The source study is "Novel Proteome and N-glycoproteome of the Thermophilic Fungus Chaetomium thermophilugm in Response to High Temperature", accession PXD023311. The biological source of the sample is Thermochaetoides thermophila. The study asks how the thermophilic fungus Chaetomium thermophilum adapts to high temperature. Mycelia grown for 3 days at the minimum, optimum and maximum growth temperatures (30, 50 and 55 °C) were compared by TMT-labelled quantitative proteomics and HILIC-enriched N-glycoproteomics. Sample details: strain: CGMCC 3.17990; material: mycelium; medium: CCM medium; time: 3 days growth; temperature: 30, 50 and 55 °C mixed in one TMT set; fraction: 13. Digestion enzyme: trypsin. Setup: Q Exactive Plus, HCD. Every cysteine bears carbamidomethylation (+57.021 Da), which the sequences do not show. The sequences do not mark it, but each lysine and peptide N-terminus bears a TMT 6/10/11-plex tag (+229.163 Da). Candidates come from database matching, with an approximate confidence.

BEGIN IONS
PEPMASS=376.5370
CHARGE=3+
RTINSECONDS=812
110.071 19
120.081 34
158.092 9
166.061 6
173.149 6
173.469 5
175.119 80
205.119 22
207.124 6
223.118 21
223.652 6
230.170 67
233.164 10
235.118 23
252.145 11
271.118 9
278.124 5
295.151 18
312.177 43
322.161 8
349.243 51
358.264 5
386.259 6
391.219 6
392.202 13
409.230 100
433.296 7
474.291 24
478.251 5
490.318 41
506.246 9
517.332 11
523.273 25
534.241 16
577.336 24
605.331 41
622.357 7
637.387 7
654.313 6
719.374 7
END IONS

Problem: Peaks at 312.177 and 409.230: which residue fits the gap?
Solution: It works out to 97.053, which fits proline (P) (residue mass 97.053).

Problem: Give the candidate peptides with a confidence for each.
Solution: FPMNPHR
Match confidence: 0.95

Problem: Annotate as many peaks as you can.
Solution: y3 409.230; y1 175.119; cleaved tag 230.170; a1 349.243; y2 312.177; b3 605.331; Imm-F 120.081; y4 523.273; a3 577.336; b2 474.291; PH internal 235.118; y3++ 205.119; Imm-H 110.071; y2-NH3 295.151; y3-NH3 392.202; y4-NH3 506.246; y1-NH3 158.092; b4 719.374; y3-H2O 391.219; PH-CO internal 207.124; y5 654.313